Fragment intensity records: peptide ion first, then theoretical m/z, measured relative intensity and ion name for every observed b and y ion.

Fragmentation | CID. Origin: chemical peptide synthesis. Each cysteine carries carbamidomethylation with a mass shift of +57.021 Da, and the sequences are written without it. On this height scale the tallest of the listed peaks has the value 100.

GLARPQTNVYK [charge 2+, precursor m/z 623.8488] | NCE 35
• m/z 242.150 intensidad 1 b3
• m/z 248.156 intensidad 1 b5^2+
• m/z 310.176 intensidad 31 y2
• m/z 312.185 intensidad 1 b6^2+
• m/z 362.709 intensidad 1 b7^2+
• m/z 398.251 intensidad 14 b4
• m/z 409.245 intensidad 5 y3
• m/z 419.730 intensidad 11 b8^2+
• m/z 425.227 intensidad 2 y7^2+
• m/z 469.264 intensidad 32 b9^2+
• m/z 495.304 intensidad 2 b5
• m/z 503.277 intensidad 2 y8^2+
• m/z 523.287 intensidad 4 y4
• m/z 538.796 intensidad 4 y9^2+
• m/z 550.796 intensidad 10 b10^2+
• m/z 595.338 intensidad 18 y10^2+
• m/z 724.410 intensidad 6 b7
• m/z 752.394 intensidad 1 y6
• m/z 838.453 intensidad 25 b8
• m/z 849.446 intensidad 20 y7
• m/z 937.521 intensidad 100 b9
• m/z 1005.548 intensidad 1 y8
• m/z 1076.585 intensidad 2 y9
• m/z 1100.585 intensidad 52 b10

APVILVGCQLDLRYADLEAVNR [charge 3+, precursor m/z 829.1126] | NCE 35
• m/z 268.166 intensidad 2 b3
• m/z 289.162 intensidad 1 y2
• m/z 381.250 intensidad 6 b4
• m/z 388.230 intensidad 1 y3
• m/z 444.233 intensidad 1 y8^2+
• m/z 459.267 intensidad 3 y4
• m/z 494.334 intensidad 10 b5
• m/z 588.310 intensidad 3 y5
• m/z 593.402 intensidad 13 b6
• m/z 603.815 intensidad 6 y10^2+
• m/z 650.424 intensidad 3 b7
• m/z 660.357 intensidad 22 y11^2+
• m/z 701.394 intensidad 7 y6
• m/z 718.408 intensidad 13 b13^2+
• m/z 774.412 intensidad 3 y13^2+
• m/z 799.940 intensidad 5 b14^2+
• m/z 810.454 intensidad 2 b8
• m/z 816.421 intensidad 5 y7
• m/z 835.458 intensidad 1 b15^2+
• m/z 838.442 intensidad 2 y14^2+
• m/z 887.458 intensidad 4 y8
• m/z 892.972 intensidad 7 b16^2+
• m/z 918.457 intensidad 15 y15^2+
• m/z 938.513 intensidad 4 b9
• m/z 946.968 intensidad 100 y16^2+
• m/z 949.514 intensidad 4 b17^2+
• m/z 996.502 intensidad 66 y17^2+
• m/z 1014.035 intensidad 5 b18^2+
• m/z 1049.554 intensidad 3 b19^2+
• m/z 1050.521 intensidad 3 y9
• m/z 1051.597 intensidad 4 b10
• m/z 1053.044 intensidad 52 y18^2+
• m/z 1099.088 intensidad 3 b20^2+
• m/z 1109.586 intensidad 33 y19^2+
• m/z 1159.120 intensidad 13 y20^2+
• m/z 1166.624 intensidad 7 b11
• m/z 1206.623 intensidad 1 y10
• m/z 1207.647 intensidad 1 y21^2+
• m/z 1279.708 intensidad 2 b12
• m/z 1319.707 intensidad 1 y11
• m/z 1434.734 intensidad 1 y12
• m/z 1435.809 intensidad 1 b13
• m/z 1598.872 intensidad 1 b14

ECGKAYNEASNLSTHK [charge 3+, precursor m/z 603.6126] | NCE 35
• m/z 193.113 intensidad 1 y3^2+
• m/z 236.629 intensidad 1 y4^2+
• m/z 238.102 intensidad 2 b4^2+
• m/z 284.172 intensidad 6 y2
• m/z 290.081 intensidad 7 b2
• m/z 293.171 intensidad 3 y5^2+
• m/z 347.102 intensidad 1 b3
• m/z 350.193 intensidad 9 y6^2+
• m/z 355.152 intensidad 1 b6^2+
• m/z 385.219 intensidad 18 y3
• m/z 393.709 intensidad 28 y7^2+
• m/z 412.174 intensidad 3 b7^2+
• m/z 429.227 intensidad 36 y8^2+
• m/z 472.251 intensidad 64 y4
• m/z 475.197 intensidad 3 b4
• m/z 476.695 intensidad 9 b8^2+
• m/z 493.749 intensidad 4 y9^2+
• m/z 512.214 intensidad 9 b9^2+
• m/z 550.770 intensidad 14 y10^2+
• m/z 555.730 intensidad 6 b10^2+
• m/z 585.336 intensidad 69 y5
• m/z 612.751 intensidad 2 b11^2+
• m/z 632.302 intensidad 12 y11^2+
• m/z 667.820 intensidad 33 y12^2+
• m/z 669.293 intensidad 13 b12^2+
• m/z 699.378 intensidad 35 y6
• m/z 709.297 intensidad 4 b6
• m/z 712.809 intensidad 2 b13^2+
• m/z 731.868 intensidad 7 y13^2+
• m/z 760.379 intensidad 94 y14^2+
• m/z 763.333 intensidad 2 b14^2+
• m/z 786.410 intensidad 100 y7
• m/z 823.340 intensidad 29 b7
• m/z 831.862 intensidad 35 b15^2+
• m/z 840.394 intensidad 15 y15^2+
• m/z 857.448 intensidad 33 y8
• m/z 952.383 intensidad 5 b8
• m/z 986.490 intensidad 4 y9
• m/z 1023.420 intensidad 6 b9
• m/z 1100.533 intensidad 1 y10
• m/z 1110.452 intensidad 1 b10
• m/z 1334.634 intensidad 1 y12

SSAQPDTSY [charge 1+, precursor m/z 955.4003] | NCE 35
• m/z 269.113 intensidad 1 y2
• m/z 370.161 intensidad 1 y3
• m/z 374.167 intensidad 2 b4
• m/z 471.220 intensidad 1 b5
• m/z 485.188 intensidad 1 y4
• m/z 582.241 intensidad 100 y5
• m/z 586.247 intensidad 3 b6
• m/z 687.294 intensidad 14 b7
• m/z 710.299 intensidad 6 y6
• m/z 774.326 intensidad 22 b8
• m/z 781.336 intensidad 4 y7
• m/z 868.368 intensidad 1 y8

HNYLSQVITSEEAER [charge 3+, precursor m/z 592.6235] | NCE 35
• m/z 175.119 intensidad 5 y1
• m/z 188.103 intensidad 1 y3^2+
• m/z 208.090 intensidad 1 b3^2+
• m/z 252.109 intensidad 2 b2
• m/z 304.162 intensidad 17 y2
• m/z 308.148 intensidad 3 b5^2+
• m/z 317.146 intensidad 1 y5^2+
• m/z 360.662 intensidad 11 y6^2+
• m/z 372.177 intensidad 6 b6^2+
• m/z 375.199 intensidad 14 y3
• m/z 411.185 intensidad 25 y7^2+
• m/z 415.172 intensidad 2 b3
• m/z 421.711 intensidad 61 b7^2+
• m/z 467.727 intensidad 35 y8^2+
• m/z 478.253 intensidad 100 b8^2+
• m/z 504.241 intensidad 34 y4
• m/z 517.262 intensidad 9 y9^2+
• m/z 528.777 intensidad 79 b9^2+
• m/z 581.291 intensidad 67 y10^2+
• m/z 615.289 intensidad 12 b5
• m/z 624.807 intensidad 3 y11^2+
• m/z 633.284 intensidad 38 y5
• m/z 636.815 intensidad 30 b11^2+
• m/z 681.349 intensidad 5 y12^2+
• m/z 701.336 intensidad 33 b12^2+
• m/z 720.316 intensidad 49 y6
• m/z 736.854 intensidad 30 b13^2+
• m/z 743.347 intensidad 22 b6
• m/z 801.376 intensidad 46 b14^2+
• m/z 819.902 intensidad 4 y14^2+
• m/z 821.364 intensidad 94 y7
• m/z 842.416 intensidad 46 b7
• m/z 934.448 intensidad 22 y8
• m/z 955.500 intensidad 14 b8
• m/z 1033.516 intensidad 4 y9
• m/z 1056.547 intensidad 10 b9
• m/z 1248.607 intensidad 1 y11

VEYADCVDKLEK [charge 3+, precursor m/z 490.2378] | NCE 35
• m/z 147.113 intensidad 1 y1
• m/z 195.123 intensidad 1 y3^2+
• m/z 229.118 intensidad 22 b2
• m/z 259.171 intensidad 1 y4^2+
• m/z 276.155 intensidad 1 y2
• m/z 316.684 intensidad 1 y5^2+
• m/z 389.239 intensidad 1 y3
• m/z 392.182 intensidad 1 b3
• m/z 446.234 intensidad 5 y7^2+
• m/z 463.219 intensidad 1 b4
• m/z 503.747 intensidad 3 y8^2+
• m/z 517.334 intensidad 1 y4
• m/z 539.266 intensidad 8 y9^2+
• m/z 578.246 intensidad 1 b5
• m/z 597.279 intensidad 1 b10^2+
• m/z 620.798 intensidad 100 y10^2+
• m/z 632.361 intensidad 1 y5
• m/z 661.800 intensidad 1 b11^2+
• m/z 685.319 intensidad 27 y11^2+
• m/z 731.430 intensidad 1 y6
• m/z 738.276 intensidad 1 b6
• m/z 837.345 intensidad 1 b7
• m/z 891.460 intensidad 1 y7
• m/z 952.372 intensidad 1 b8
• m/z 1006.487 intensidad 1 y8
• m/z 1080.467 intensidad 1 b9